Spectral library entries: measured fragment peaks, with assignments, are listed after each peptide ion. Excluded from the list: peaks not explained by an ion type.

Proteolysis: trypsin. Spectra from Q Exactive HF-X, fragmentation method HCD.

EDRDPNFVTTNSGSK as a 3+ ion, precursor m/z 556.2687
120.082 62 F immonium
129.104 16 y1-H2O
130.088 6 y1-NH3
147.115 13 y1
183.115 5 internal-VT-H2O
198.090 8 internal-TN-H2O
201.125 4 internal-VT
212.105 5 internal-PN
216.101 4 internal-TN
291.171 6 y3
347.676 4 y7^2+
364.160 6 b6^2+
378.203 10 y4
428.688 4 b7-H2O^2+
429.180 12 b7-NH3^2+
437.693 12 b7^2+
461.741 9 y9-H2O^2+
470.751 7 y9^2+
492.247 14 y5
498.198 13 b4-H2O
516.211 10 b4
593.296 21 y6
676.335 8 y7-H2O
694.345 100 y7
709.296 10 b6-H2O
727.309 37 b6
793.414 22 y8
846.384 11 a7
856.372 5 b7-H2O
874.378 34 b7
922.479 5 y9-H2O
940.483 11 y9
Probability: 99%

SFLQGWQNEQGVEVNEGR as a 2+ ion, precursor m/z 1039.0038
101.073 14 Q immonium
120.083 5 F immonium
159.094 6 W immonium
175.121 10 y1
186.090 5 internal-QG
207.115 41 a2
232.143 49 y2
235.111 86 b2
242.153 37 internal-LQ
244.110 4 internal-GW
299.175 8 internal-LQG
315.150 4 internal-WQ
330.185 7 b3-H2O
348.196 42 b3
361.187 26 y3
372.169 13 internal-QGW
389.222 4 internal-FLQ
458.201 4 y4-NH3
475.232 89 y4
485.255 4 internal-LQGW
505.283 4 a5
515.267 10 b5-H2O
516.255 7 b5-NH3
533.278 17 b5
574.302 49 y5
685.337 6 y6-H2O
686.317 4 y6-NH3
691.366 15 a6
701.349 8 b6-H2O
702.337 8 b6-NH3
703.345 100 y6
719.358 18 b6
792.863 4 y14-NH3^2+
802.414 18 y7
830.389 4 b7-NH3
847.421 14 b7
856.403 16 y15-H2O^2+
859.437 83 y8
865.407 11 y15^2+
913.446 8 y16-NH3^2+
921.957 10 y16^2+
944.442 6 b8-NH3
961.469 7 b8
969.479 4 y9-H2O
970.474 14 y9-NH3
987.497 47 y9
1029.989 4 precursor-H2O^2+
1030.491 17 precursor-NH3^2+
1072.502 4 b9-H2O
1073.474 6 b9-NH3
1090.508 11 b9
1098.540 6 y10-H2O
1099.513 5 y10-NH3
1116.542 36 y10
1201.540 4 b10-NH3
1212.567 4 y11-H2O
1218.567 5 b10
1230.585 73 y11
1340.642 8 y12-H2O
1341.620 25 y12-NH3
1357.640 5 b12-NH3
1358.645 60 y12
1374.671 4 b12
1544.724 23 y13
1584.725 10 y14-NH3
1601.749 66 y14
1729.805 7 y15
Probability: 99%